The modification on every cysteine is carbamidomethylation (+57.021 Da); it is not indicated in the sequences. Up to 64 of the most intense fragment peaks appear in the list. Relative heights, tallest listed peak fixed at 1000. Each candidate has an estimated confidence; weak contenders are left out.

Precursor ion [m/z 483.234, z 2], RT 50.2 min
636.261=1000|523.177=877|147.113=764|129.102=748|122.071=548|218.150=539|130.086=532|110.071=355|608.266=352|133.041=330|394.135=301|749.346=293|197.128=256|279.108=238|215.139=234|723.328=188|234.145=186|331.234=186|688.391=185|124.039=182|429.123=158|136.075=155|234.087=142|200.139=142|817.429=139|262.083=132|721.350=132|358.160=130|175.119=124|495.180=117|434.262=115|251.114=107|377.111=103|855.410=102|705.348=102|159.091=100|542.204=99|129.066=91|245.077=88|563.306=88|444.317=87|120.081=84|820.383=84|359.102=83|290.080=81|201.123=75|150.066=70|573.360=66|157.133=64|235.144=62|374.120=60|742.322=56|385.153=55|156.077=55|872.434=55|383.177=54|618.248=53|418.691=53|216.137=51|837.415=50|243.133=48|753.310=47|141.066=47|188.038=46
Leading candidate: EICESISK
Confidence: 0.98
Modifications: only the fixed ones; Molecular formula: C39H68N10O16S; Theoretical neutral mass: 964.4535 Da; Matched intensity: 28%; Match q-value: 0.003; From protein: Protein SAAL1 (Saal1, Q9D2C2); Organism: Mus musculus; Measured neutral mass: 964.453 Da
Fragment matches: y(1) 147.113; y(2) 234.145; y(4) 434.262; y(5) 563.306; y(6) 723.328; b(2) 243.133; y(1)-H2O 129.102; y(1)-NH3 130.086; y(2)-H2O 216.137; b(3)-H2O 385.153; a(2) 215.139; immonium C(cam) 133.041

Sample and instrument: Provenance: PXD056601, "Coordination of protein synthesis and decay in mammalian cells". Biological source: Mus musculus. Protease used: trypsin. Fragmentation: HCD; instrument: Orbitrap Exploris 480.